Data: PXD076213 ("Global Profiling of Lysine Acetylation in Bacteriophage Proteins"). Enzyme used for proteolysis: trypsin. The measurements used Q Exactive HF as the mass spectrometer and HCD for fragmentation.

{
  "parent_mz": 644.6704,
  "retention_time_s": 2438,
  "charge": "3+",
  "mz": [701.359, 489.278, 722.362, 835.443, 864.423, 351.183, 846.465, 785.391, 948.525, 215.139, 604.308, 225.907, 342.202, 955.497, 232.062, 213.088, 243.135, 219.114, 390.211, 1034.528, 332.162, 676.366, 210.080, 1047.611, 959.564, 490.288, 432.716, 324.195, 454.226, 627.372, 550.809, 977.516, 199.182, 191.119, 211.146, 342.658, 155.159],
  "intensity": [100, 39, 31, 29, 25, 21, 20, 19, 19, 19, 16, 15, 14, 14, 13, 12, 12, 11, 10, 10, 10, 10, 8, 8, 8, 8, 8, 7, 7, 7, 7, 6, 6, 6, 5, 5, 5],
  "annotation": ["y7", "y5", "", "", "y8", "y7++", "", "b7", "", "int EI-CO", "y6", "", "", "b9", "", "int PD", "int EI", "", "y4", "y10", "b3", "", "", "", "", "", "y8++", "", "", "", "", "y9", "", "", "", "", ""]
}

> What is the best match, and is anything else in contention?
LAM(+15.99)PEINIGLYPDVGASR
Est. probability: 99%

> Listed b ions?
b3, b7 and b9.

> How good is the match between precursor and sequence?
The mass error is +3.7 ppm, as the calculated m/z is 644.6680.

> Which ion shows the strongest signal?
The peak at m/z 701.359 is y7: the last 7 residues (PDVGASR), charge 1+.

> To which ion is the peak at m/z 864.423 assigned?
The peak at m/z 864.423 is y8: the last 8 residues (YPDVGASR), charge 1+.